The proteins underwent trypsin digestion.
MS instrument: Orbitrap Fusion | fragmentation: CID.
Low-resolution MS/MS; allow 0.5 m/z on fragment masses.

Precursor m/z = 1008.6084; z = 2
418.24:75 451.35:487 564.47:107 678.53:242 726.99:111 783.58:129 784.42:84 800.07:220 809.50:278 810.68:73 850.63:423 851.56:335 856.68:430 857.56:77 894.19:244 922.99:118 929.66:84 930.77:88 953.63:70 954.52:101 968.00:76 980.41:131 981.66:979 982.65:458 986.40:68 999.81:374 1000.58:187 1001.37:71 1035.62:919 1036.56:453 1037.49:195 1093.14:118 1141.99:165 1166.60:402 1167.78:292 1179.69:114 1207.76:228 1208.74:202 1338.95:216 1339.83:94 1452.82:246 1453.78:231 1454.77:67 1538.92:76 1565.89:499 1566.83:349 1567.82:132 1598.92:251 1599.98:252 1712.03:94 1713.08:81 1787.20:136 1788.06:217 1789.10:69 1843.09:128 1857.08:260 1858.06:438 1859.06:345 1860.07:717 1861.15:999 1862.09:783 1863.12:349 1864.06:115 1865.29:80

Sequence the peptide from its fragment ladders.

The precursor m/z of 1008.6084 at charge 2+ translates to a neutral mass of 2015.202 Da.

Beginning at water plus a proton (19.018), read the y ions from the C-terminus:
y1 451.35: +432.33 = K(+304.21)
y2 564.47: +113.12 = L/I
y3 678.53: +114.06 = N
y4 809.50: +130.97 = M
y6 1035.62: +226.12 = a gap, perhaps E + P, or L/I + L/I
y7 1166.60: +130.98 = M
y8 1598.92: +432.32 = K(+304.21)
MH+ exceeds the last y ion by 417.29, corresponding to L/I with the terminal +304.21

b series (read from the N-terminus; start 1.007, a proton):
b1 418.24: +417.23 = L/I with the terminal +304.21
b2 850.63: +432.39 = K(+304.21)
b3 981.66: +131.03 = M
b5 1207.76: +226.10 = a gap, perhaps E + P, or L/I + L/I
b7 1452.82: +245.06 = a gap, perhaps M + N
b8 1565.89: +113.07 = L/I
MH+ less water exceeds the last b ion by 432.31, corresponding to K(+304.21)

Together the steps give [TMTpro]-LK[TMTpro]M<226.10>MNLK[TMTpro], with each open stretch written as its mass. Mass does not tell L from I, so L stands for either.

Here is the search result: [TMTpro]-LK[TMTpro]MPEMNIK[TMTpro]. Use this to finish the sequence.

226.10 Da is PE, whose residues add up to 226.095.
Whole peptide: calculated 2015.209 Da, measured 2015.202.

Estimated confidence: 99%
Labelled peaks:
418.24 → b1
451.35 → y1
564.47 → y2
678.53 → y3
726.99 → b7^2
783.58 → b8^2
800.07 → y8^2
809.50 → y4
810.68 → y4 M+1
850.63 → b2
953.63 → a3
981.66 → b3
982.65 → b3 M+1
999.81 → prec-H2O^2
1035.62 → y6
1036.56 → y6 M+1
1166.60 → y7
1167.78 → y7 M+1
1207.76 → b5
1208.74 → b5 M+1
1452.82 → b7
1453.78 → b7 M+1
1565.89 → b8
1566.83 → b8 M+1
1598.92 → y8
1599.98 → y8 M+1